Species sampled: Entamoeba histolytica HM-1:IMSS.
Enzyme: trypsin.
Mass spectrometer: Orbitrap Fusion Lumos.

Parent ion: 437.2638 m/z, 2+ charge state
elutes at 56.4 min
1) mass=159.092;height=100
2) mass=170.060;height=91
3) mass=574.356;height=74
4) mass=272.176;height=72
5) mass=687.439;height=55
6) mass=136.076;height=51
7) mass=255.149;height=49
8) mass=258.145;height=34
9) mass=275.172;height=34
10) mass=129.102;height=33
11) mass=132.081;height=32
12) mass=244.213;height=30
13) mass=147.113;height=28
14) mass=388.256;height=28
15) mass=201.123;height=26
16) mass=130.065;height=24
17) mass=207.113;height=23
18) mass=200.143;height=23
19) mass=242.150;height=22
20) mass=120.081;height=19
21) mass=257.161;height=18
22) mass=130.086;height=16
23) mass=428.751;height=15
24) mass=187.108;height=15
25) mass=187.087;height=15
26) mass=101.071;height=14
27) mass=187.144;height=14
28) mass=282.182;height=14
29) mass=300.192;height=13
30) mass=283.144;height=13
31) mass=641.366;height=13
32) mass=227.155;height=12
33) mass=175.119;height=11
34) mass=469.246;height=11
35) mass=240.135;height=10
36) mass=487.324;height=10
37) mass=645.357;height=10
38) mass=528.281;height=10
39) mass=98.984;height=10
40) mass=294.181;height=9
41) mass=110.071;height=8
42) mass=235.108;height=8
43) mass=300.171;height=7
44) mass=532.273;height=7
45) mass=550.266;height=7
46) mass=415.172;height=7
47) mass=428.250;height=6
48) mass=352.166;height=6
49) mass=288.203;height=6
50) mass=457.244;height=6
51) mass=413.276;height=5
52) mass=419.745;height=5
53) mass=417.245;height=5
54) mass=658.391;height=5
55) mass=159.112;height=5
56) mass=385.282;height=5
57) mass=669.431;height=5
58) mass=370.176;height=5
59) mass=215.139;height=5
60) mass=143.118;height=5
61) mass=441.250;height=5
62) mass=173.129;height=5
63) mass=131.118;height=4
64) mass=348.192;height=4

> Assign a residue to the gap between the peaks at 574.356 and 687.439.
The residue matching the gap of 113.083 is leucine or isoleucine (L/I), residue mass 113.084.

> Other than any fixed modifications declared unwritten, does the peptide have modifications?
No modifications to list.

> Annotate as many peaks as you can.
| m/z | ion |
|---|---|
| 101.071 | imm. Q |
| 129.102 | y1-H2O |
| 130.086 | y1-NH3 |
| 147.113 | y1 |
| 159.092 | imm. W |
| 257.161 | y2-H2O |
| 258.145 | y2-NH3 |
| 272.176 | a2 |
| 275.172 | y2 |
| 282.182 | internal LSV-H2O |
| 300.171 | b2 |
| 300.192 | internal LSV |
| 388.256 | y3 |
| 413.276 | internal LSVI |
| 428.250 | internal SVIQ |
| 428.751 | precursor-NH3²⁺ |
| 487.324 | y4 |
| 574.356 | y5 |
| 669.431 | y6-H2O |
| 687.439 | y6 |

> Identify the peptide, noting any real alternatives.
WLSVIQK, almost certain, 99%
Further peaks fit a co-eluting peptide: AYIAYFK (2+, m/z 438.24): b2 235.108, y2 294.181, b3 348.192, y3 457.244, y4 528.281, y5 641.366